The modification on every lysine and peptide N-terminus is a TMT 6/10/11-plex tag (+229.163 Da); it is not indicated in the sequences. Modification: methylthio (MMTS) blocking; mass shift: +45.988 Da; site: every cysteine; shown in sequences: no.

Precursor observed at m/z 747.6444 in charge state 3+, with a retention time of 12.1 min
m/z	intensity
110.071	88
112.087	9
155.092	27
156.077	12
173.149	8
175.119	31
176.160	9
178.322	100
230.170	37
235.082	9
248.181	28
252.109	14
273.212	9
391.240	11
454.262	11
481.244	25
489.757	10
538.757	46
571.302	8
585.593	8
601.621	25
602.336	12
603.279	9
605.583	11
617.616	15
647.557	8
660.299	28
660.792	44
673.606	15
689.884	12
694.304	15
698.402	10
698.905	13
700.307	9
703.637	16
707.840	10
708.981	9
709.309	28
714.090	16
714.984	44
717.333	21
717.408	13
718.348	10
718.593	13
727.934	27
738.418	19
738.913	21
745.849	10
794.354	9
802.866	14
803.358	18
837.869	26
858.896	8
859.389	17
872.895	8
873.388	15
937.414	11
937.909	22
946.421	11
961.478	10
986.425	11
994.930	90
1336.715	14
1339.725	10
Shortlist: {"GHREHDNEDLGDS(+79.97)AENH": "likely"}
Observed mass: 2239.911 Da
Fragment assignments: 110.07 = immonium H | 112.09 = immonium R-NH3 | 156.08 = y1 | 230.17 = tag ion | 252.11 = y2-H2O | 481.24 = b6++ | 660.30 = b9++ | 707.84 = b10-H2O++ | 714.98 = precursor-H3PO4+++ | 794.35 = b12-NH3++ | 802.87 = b12++ | 872.90 = b14-H3PO4++ | 937.41 = b15-H3PO4++ | 937.91 = b15-H3PO4++ M+1 | 961.48 = b6

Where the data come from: Sample from Mus musculus. The sample: strain: C57BL/6J; material: quadriceps muscle; extract: TiO2 phosphopeptide enrichment (acetyl-lysine flow-through); sex: male; mixed groups: young, aged, aged + Corylin, pooled reference. Proteins were proteolysed with trypsin. Acquisition was done on Orbitrap Fusion Lumos.